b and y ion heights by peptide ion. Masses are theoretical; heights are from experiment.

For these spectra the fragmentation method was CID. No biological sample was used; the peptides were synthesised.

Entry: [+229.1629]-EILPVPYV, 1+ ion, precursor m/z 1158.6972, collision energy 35
359.213 9 b1
378.202 3 y3
472.297 17 b2
574.324 3 y5
585.381 61 b3
682.434 17 b4
687.408 4 y6
781.502 100 b5
800.492 2 y7
878.555 1 b6
1041.618 39 b7

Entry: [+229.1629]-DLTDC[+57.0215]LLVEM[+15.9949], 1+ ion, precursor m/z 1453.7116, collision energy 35
458.281 2 b2
559.329 3 b3
674.356 31 b4
834.386 12 b5
947.471 31 b6
1060.555 75 b7
1159.623 100 b8
1288.666 82 b9

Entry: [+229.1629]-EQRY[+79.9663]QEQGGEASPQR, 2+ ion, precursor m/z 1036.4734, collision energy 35
359.213 15 b1
400.230 36 y3
401.196 5 y8++
487.271 36 b2
558.299 45 y5
636.285 3 b7++
643.372 14 b3
664.795 2 b8++
687.342 12 y6
693.306 4 b9++
744.363 22 y7
757.827 6 b10++
793.341 14 y13++
801.385 62 y8
836.862 4 b12++
885.388 6 b13++
886.402 13 b4
929.444 100 y9
949.418 70 b14++
1014.461 48 b5
1058.486 20 y10
1143.503 57 b6
1186.545 10 y11
1271.562 31 b7
1328.583 4 b8
1385.605 8 b9
1429.574 7 y12
1514.647 54 b10
1585.685 16 b11
1672.717 11 b12
1713.734 14 y14
1769.769 2 b13
1897.828 11 b14

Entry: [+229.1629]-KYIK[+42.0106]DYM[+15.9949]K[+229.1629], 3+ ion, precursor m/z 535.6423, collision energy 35
262.159 6 y2++
317.710 1 b3++
343.691 51 y3++
376.276 67 y1
401.204 43 y4++
402.763 71 b4++
460.276 40 b5++
486.257 53 y5++
521.328 34 b2
523.311 100 y2
541.808 17 b6++
542.799 16 y6++
615.326 71 b7++
624.331 1 y7++
634.413 54 b3
686.374 33 y3
801.401 67 y4
804.518 30 b4
919.545 20 b5
971.507 5 y5
1082.608 1 b6

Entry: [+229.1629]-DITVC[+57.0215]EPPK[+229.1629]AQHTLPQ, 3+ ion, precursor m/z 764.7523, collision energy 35
244.129 12 y2
345.197 2 b1
357.213 2 y3
458.281 1 b2
559.329 2 b3
595.320 2 y5
658.397 4 b4
673.393 22 y10++
723.378 1 y6
737.914 2 y11++
749.921 4 b9++
785.439 7 b10++
794.416 1 y7
818.428 3 b5
849.468 9 b11++
917.988 14 y14++
947.471 28 b6
968.522 18 b13++
974.530 2 y15++
1025.064 100 b14++
1073.590 1 b15++

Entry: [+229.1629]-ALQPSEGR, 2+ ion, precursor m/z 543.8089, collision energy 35
175.119 10 y1
232.140 83 y2
273.138 19 y5++
301.207 53 b1
361.183 3 y3
414.291 78 b2
448.215 4 y4
639.403 3 b4
673.326 17 y6
726.435 20 b5
786.410 43 y7
855.477 100 b6
912.499 21 b7